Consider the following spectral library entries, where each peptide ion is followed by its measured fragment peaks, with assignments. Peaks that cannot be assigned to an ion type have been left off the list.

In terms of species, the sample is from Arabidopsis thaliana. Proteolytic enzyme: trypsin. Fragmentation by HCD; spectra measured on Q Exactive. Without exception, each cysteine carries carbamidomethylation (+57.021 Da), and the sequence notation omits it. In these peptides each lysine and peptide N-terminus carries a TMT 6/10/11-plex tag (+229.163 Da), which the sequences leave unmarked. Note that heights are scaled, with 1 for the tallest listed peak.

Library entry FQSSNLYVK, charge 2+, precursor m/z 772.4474
136.08 = 0.14 <Y immonium>
230.17 = 1.00 <intact tag>
349.24 = 0.18 <a1>
376.28 = 0.66 <y1>
377.24 = 0.36 <b1>
475.34 = 0.33 <y2>
477.30 = 0.08 <a2>
505.30 = 0.31 <b2>
564.33 = 0.07 <a3>
592.33 = 0.18 <b3>
638.41 = 0.35 <y3>
651.37 = 0.08 <a4>
661.35 = 0.03 <b4-H2O>
679.36 = 0.14 <b4>
751.49 = 0.16 <y4>
763.44 = 0.17 <precursor-H2O 2+>
763.94 = 0.44 <precursor-NH3 2+>
775.39 = 0.03 <b5-H2O>
793.40 = 0.49 <b5>
865.54 = 0.14 <y5>
878.49 = 0.16 <a6>
906.49 = 0.49 <b6>
952.57 = 0.17 <y6>
1039.60 = 0.30 <y7>
1041.56 = 0.11 <a7>
1052.53 = 0.03 <b7-NH3>
1069.55 = 0.48 <b7>
1167.65 = 0.23 <y8>
Match probability: 0.99

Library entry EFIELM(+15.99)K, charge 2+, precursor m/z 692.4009
230.17 = 0.17 <intact tag>
331.22 = 0.04 <a1>
359.21 = 0.09 <b1>
376.27 = 0.07 <y1>
459.31 = 0.05 <y2-CH4SO>
478.29 = 0.04 <a2>
506.28 = 0.07 <b2>
523.32 = 0.01 <y2>
572.39 = 0.04 <y3-CH4SO>
591.37 = 0.03 <a3>
619.36 = 0.07 <b3>
636.40 = 0.01 <y3>
660.40 = 1.00 <precursor-CH4SO 2+>
683.40 = 0.02 <precursor-H2O 2+>
701.44 = 0.06 <y4-CH4SO>
748.41 = 0.10 <b4>
765.43 = 0.02 <y4>
833.49 = 0.03 <a5>
861.49 = 0.06 <b5>
878.53 = 0.01 <y5>
944.53 = 0.03 <b6-CH4SO>
961.59 = 0.06 <y6-CH4SO>
1008.54 = 0.01 <b6>
1025.58 = 0.01 <y6>
Match probability: 0.99

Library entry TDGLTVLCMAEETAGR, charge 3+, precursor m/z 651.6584
104.05 = 0.06 <M immonium>
133.04 = 0.25 <C(cam) immonium>
158.09 = 0.05 <y1-NH3>
173.09 = 0.04 <int. TA>
175.12 = 0.12 <y1>
201.09 = 0.04 <int. AE>
215.11 = 0.05 <y2-NH3>
230.17 = 0.11 <intact tag>
232.14 = 0.11 <y2>
264.08 = 0.06 <int. CM-CO>
274.12 = 0.11 <int. LC>
292.08 = 0.07 <int. CM>
303.18 = 0.13 <y3>
363.12 = 0.08 <int. CMA>
404.22 = 0.24 <y4>
446.24 = 0.14 <b2>
503.27 = 0.17 <b3>
515.26 = 0.05 <y5-H2O>
533.27 = 0.29 <y5>
588.35 = 0.10 <a4>
616.35 = 0.38 <b4>
644.30 = 0.06 <y6-H2O>
662.31 = 0.47 <y6>
689.40 = 0.06 <a5>
699.39 = 0.73 <b5-H2O>
715.33 = 0.04 <y7-H2O>
717.40 = 1.00 <b5>
733.35 = 0.85 <y7>
788.47 = 0.13 <a6>
798.46 = 0.21 <b6-H2O>
816.47 = 0.97 <b6>
864.39 = 0.65 <y8>
929.55 = 0.44 <b7>
1006.40 = 0.04 <y9-H2O>
1007.39 = 0.07 <y9-NH3>
1024.42 = 0.69 <y9>
1061.58 = 0.05 <a8>
1089.58 = 0.15 <b8>
1137.51 = 0.24 <y10>
Match probability: 0.99